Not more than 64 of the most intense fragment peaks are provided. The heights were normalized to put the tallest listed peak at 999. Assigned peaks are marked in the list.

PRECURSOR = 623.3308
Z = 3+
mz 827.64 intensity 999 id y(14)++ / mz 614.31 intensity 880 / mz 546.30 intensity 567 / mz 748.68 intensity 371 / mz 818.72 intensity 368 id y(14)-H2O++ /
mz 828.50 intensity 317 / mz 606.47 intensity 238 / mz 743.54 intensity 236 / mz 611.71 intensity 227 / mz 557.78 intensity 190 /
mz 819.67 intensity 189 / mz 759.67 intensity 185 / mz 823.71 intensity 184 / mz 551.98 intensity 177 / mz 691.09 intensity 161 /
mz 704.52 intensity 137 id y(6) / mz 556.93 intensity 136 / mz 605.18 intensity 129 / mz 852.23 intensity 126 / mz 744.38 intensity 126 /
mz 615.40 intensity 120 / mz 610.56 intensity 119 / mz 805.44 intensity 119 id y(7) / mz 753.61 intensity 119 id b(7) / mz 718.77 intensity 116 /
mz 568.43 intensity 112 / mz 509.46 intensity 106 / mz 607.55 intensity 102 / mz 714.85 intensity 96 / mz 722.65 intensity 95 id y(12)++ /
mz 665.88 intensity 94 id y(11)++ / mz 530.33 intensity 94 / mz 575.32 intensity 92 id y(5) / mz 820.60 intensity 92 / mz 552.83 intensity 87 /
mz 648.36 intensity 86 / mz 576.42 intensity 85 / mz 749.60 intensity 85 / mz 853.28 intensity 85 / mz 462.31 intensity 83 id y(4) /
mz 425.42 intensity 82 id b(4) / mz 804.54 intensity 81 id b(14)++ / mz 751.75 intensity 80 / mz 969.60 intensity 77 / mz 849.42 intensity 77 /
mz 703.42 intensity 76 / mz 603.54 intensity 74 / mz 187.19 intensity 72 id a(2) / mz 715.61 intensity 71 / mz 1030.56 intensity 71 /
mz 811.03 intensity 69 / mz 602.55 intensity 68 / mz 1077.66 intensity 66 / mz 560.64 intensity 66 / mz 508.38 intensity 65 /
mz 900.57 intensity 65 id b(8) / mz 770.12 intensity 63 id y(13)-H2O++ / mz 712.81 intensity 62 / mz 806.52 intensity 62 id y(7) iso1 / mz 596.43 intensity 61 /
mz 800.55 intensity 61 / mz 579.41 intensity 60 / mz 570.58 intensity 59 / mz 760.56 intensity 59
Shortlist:
- TLPLITNFYTEINSNK (confidence 99%)
PTMs: none
Formula: C85H134N20O27
Theoretical neutral mass: 1866.9727 Da
Precursor mass error: -1.2 ppm
Share of listed intensity explained: 26%
Bonds covered: 10 of 15
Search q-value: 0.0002
Measured neutral mass: 1866.971 Da
Residues the ladder does not order: T1-L2, P3-L4, T6-N7, N13-S14, N15-K16

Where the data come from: Species listed for the study: Bathymodiolus thermophilus and Bathymodiolus azoricus. Conditions of this sample: material: gill tissue. The proteins underwent trypsin digestion. Fragments were measured at unit resolution, so match them within 0.5 m/z.